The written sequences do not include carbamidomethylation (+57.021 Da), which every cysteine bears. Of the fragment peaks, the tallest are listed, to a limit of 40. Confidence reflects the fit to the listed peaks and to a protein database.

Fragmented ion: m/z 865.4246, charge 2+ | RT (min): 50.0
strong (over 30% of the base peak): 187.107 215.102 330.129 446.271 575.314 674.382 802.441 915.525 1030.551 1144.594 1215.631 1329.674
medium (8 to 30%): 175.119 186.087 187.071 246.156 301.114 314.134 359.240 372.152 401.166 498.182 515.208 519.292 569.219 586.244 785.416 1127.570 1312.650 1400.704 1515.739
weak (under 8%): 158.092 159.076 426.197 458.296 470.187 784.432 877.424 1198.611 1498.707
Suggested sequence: DVDANANDLQVESLAR
ID confidence: secure
Mods: none
Calculated mass: 1728.8279 Da
Mass error: +3.9 ppm
Cleavages seen: 14 of 15
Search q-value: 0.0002
Observed mass: 1728.835 Da
Order not shown by the fragments: D1-V2
Peak labels: 1144.594 = y10; 187.107 = a2; 1215.631 = y11; 330.129 = b3; 674.382 = y6; 1329.674 = y12; 575.314 = y5; 915.525 = y8; 802.441 = y7; 1030.551 = y9; 215.102 = b2; 446.271 = y4; 301.114 = DAN internal; 586.244 = b6; 175.119 = y1; 246.156 = y2; 401.166 = b4; 1312.650 = y12-NH3; 1515.739 = y14; 1400.704 = y13; 186.087 = AN internal; 359.240 = y3; 372.152 = DANA internal; 498.182 = b5-NH3; 569.219 = b6-NH3; 187.071 = DA internal; 515.208 = b5; 1127.570 = y10-NH3; 785.416 = y7-NH3; 784.432 = y7-H2O; 1198.611 = y11-NH3; 1498.707 = y14-NH3; 158.092 = y1-NH3; 159.076 = DA-CO internal

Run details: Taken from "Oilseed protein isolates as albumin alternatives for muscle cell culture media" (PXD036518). Sample conditions: organism: Brassica napus; material: rapeseed protein isolate; extract: alkaline extraction, acid precipitation, soluble at pH 7.2, ultrafiltration 3 kDa. Digestion protease: trypsin. Fragmentation was carried out by HCD, with Orbitrap Exploris 480 as the instrument.